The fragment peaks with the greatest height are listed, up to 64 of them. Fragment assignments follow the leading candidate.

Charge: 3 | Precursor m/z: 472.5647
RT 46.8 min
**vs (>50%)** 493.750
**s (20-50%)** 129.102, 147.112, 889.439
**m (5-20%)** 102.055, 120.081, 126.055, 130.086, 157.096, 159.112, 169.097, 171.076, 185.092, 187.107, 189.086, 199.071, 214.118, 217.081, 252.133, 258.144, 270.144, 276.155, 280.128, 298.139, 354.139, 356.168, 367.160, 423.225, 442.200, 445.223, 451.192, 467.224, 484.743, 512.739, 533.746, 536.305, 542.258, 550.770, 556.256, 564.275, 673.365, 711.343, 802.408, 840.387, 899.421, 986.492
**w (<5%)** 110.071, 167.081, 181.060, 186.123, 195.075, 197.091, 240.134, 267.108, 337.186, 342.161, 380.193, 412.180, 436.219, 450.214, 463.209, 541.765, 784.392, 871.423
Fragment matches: 102.06 (a1+), 110.07 (imm. H), 120.08 (imm. F), 129.10 (y1-H2O+), 130.09 (y1-NH3+), 147.11 (y1+), 157.10 (int. PS-CO), 159.11 (int. SV-CO), 167.08 (int. PS-H2O), 169.10 (int. SV-H2O), 185.09 (int. PS), 186.12 (int. VN-CO), 187.11 (int. SV), 189.09 (a2+), 199.07 (b2-H2O+), 214.12 (int. VN), 217.08 (b2+), 258.14 (y2-H2O+), 267.11 (int. EH), 276.16 (y2+), 298.14 (b3-H2O+), 337.19 (y5++), 354.14 (int. SEH), 380.19 (int. EHI), 412.18 (b4-H2O+), 423.23 (y3+), 436.22 (y7-H2O++), 445.22 (y7++), 451.19 (int. PSEH), 467.22 (int. SEHI), 484.74 (y8-H2O++), 493.75 (y8++), 536.31 (y4+), 541.77 (y9-H2O++), 542.26 (y9-NH3++), 550.77 (y9++), 564.28 (int. PSEHI), 673.37 (y5+), 711.34 (int. PSEHIF), 784.39 (y6-H2O+), 802.41 (y6+), 871.42 (y7-H2O+), 889.44 (y7+), 986.49 (y8+)
Possible peptides: {"ESVNPSEHIFEK": "99%"}
Mods: none | Molecular formula: C62H94N16O22 | Theoretical neutral mass: 1414.6729 Da | Mass error: -0.4 ppm | Neutral mass: 1414.672 Da

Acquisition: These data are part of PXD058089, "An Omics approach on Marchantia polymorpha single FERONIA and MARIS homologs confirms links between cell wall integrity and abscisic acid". Organism(s): Marchantia polymorpha. Proteins were subjected to digestion with trypsin. Recorded with HCD fragmentation (instrument: Q Exactive Plus).